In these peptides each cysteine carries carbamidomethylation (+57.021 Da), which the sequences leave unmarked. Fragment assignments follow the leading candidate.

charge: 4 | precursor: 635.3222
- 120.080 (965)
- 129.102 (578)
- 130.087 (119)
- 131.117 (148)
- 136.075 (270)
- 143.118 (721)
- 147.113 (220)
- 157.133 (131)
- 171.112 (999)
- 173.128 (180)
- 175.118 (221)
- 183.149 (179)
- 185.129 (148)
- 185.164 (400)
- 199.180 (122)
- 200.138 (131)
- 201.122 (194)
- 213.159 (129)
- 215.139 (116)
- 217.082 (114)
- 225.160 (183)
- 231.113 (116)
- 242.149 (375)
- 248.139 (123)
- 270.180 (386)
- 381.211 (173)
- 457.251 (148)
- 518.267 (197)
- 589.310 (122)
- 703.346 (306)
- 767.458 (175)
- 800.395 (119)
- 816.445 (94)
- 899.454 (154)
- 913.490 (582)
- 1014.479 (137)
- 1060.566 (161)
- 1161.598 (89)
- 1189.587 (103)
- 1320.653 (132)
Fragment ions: 171.112 -> b2 | 120.080 -> Imm-F | 143.118 -> a2 | 913.490 -> y8 | 129.102 -> y1-H2O | 185.164 -> VI-CO internal | 270.180 -> b3 | 242.149 -> IQ internal | 703.346 -> y6 | 147.113 -> y1 | 518.267 -> y4 | 381.211 -> y3 | 1060.566 -> y9 | 457.251 -> y8++ | 1014.479 -> y17++ | 1320.653 -> y11 | 213.159 -> VI internal | 589.310 -> y5 | 130.087 -> y1-NH3 | 217.082 -> SE internal | 1189.587 -> y10 | 816.445 -> y7
Peptide matches:
- VAVIQFSEDTKMEFPLNAHFSK 99%
Modified residues: none
Elemental formula: C116H176N28O34S
Residues the ladder does not order: V1-A2, I4-Q5, F6-K11, F20-S21

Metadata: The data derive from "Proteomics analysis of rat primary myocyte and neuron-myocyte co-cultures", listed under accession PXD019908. Species: Rattus norvegicus. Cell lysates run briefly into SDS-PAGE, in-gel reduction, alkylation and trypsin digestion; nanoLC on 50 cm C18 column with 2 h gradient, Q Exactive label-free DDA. Digestion of the proteins employed trypsin. These spectra were measured on Q Exactive.